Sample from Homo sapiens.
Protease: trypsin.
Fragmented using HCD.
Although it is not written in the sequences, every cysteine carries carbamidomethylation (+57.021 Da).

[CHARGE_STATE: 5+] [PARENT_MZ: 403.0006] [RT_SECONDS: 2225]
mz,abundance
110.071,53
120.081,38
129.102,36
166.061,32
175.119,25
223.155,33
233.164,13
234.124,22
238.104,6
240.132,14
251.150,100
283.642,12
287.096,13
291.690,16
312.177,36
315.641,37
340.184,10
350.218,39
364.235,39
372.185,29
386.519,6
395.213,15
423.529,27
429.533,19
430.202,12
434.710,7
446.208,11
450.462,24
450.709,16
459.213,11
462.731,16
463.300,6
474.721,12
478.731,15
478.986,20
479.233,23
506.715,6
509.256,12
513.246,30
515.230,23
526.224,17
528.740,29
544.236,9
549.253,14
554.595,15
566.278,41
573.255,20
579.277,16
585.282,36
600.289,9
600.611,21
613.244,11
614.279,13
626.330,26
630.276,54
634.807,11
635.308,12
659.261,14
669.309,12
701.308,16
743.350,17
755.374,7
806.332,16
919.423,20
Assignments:
H immonium	110.071
F immonium	120.081
y1	175.119
y5-CH4SO++	283.642
internal GND	287.096
y2	312.177
y5++	315.641
y6-CH4SO++	340.184
b3	350.218
internal IHL	364.235
y6++	372.185
y10+++	386.519
y3-CH4SO	395.213
y11+++	429.533
y3	459.213
b4	463.300
y9-NH3++	506.715
y4-CH4SO	509.256
internal HLFD	513.246
y9++	515.230
y14+++	554.595
y5-CH4SO	566.278
y4	573.255
y10++	579.277
y15+++	600.289
y5-NH3	613.244
y5	630.276
b11++	634.807
b11++ 13C	635.308
y12-CH4SO++	669.309
y12++	701.308
y6	743.350
Interpretation: VIHLFDEKGNDLGNM[Oxidation]HR
Conf.: 99%
Molecular formula: C86H135N27O27S | Explained intensity: 51% | Bonds covered: 13 of 16 | Precursor neutral mass: 2009.967 Da